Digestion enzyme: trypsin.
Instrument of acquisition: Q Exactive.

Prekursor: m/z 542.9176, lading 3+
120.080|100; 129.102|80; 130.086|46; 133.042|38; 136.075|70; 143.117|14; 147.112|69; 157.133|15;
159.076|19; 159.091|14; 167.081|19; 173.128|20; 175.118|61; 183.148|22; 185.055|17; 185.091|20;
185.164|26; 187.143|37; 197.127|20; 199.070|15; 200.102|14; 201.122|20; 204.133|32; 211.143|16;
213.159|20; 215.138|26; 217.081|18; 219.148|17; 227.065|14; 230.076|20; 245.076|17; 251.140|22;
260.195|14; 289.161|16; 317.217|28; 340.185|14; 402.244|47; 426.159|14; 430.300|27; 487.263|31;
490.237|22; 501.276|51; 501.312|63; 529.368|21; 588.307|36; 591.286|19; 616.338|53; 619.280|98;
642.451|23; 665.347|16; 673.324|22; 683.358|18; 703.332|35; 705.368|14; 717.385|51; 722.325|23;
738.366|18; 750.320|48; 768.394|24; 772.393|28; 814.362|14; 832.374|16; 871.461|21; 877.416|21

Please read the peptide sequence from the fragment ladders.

Precursor at m/z 542.9176 and 3+, hence neutral mass 1625.731 Da.

The y ions, taken from the C-terminus, build up from water plus a proton (19.018):
y1 175.118: +156.100 = R
y2 289.161: +114.043 = N
y3 402.244: +113.083 = L/I
y4 501.312: +99.068 = V
y5 616.338: +115.026 = D
y6 717.385: +101.047 = T
y7 877.416: +160.031 = C(+57.02)
Subtract the last y ion from the whole peptide (MH+): 749.32 = a gap, not read here

b series (read from the N-terminus; start 1.007, a proton):
b? 490.237: +489.230 = a gap, not read here
b? 619.280: +129.043 = E
b? 750.320: +131.040 = M

Together the steps give {489.230}EMC(cam)TDVLNR, with each open stretch written as its mass. Each L may be isoleucine.

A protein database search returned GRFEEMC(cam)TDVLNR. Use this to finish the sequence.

489.230: GRFE, 489.234 by calculation
Calculated mass 1625.729 Da; observed 1625.731 Da.

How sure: 99%
Identified fragments: 175.12 = y1, 289.16 = y2, 402.24 = y3, 501.31 = y4, 616.34 = y5, 717.39 = y6, 877.42 = y7, 490.24 = b4, 619.28 = b5, 750.32 = b6, 591.29 = a5, 722.33 = a6, 120.08 = immonium F, 133.04 = immonium C(cam)